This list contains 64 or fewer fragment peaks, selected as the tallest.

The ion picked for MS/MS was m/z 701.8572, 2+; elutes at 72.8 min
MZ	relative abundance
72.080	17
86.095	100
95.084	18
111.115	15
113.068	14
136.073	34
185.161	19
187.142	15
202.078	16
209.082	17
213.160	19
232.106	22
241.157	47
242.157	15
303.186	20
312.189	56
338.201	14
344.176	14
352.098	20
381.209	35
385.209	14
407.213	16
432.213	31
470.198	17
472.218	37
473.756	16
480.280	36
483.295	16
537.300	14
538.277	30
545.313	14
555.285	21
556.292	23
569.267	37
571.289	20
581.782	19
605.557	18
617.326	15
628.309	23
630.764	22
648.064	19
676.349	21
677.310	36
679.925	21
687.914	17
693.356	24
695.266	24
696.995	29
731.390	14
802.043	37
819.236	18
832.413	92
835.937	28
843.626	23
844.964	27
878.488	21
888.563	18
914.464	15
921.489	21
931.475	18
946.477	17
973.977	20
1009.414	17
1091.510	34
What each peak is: 432.213 [y3 +EQR] | 545.313 [y4 +L] | 832.413 [y7 +GET] | 931.475 [y8 +V] | 1091.510 [y9 +C[+57.0215]] | 581.782 [y10++ +A] | 241.157 [b2 +[+27.9949]-VI] | 312.189 [b3 +A] | 472.218 [b4 +C[+57.0215]] | 571.289 [b5 +V] | 628.309 [b6 +G] | 914.464 [y8-NH3] | 213.160 [a2] | 72.080 [immonium V] | 86.095 [immonium L/I]
Match: [+27.9949]-VIAC[+57.0215]VGETLEQR (0.90)
PTMs: formylation on the N-terminus and carbamidomethylation on C4 | Molecular formula: C58H99N17O21S | Theoretical neutral mass: 1401.6922 Da | Bond coverage: 7 of 11 | Neutral mass: 1401.700 Da

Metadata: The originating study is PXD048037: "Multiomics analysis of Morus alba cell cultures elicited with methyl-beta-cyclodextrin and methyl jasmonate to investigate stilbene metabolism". Origin (species): Morus alba. Sample details: material: suspension culture cells; extract: total protein, phenol extraction, tryptic digest. Protease used: trypsin. Fragmentation was carried out by CID, with 6550 iFunnel Q-TOF LC/MS as the instrument.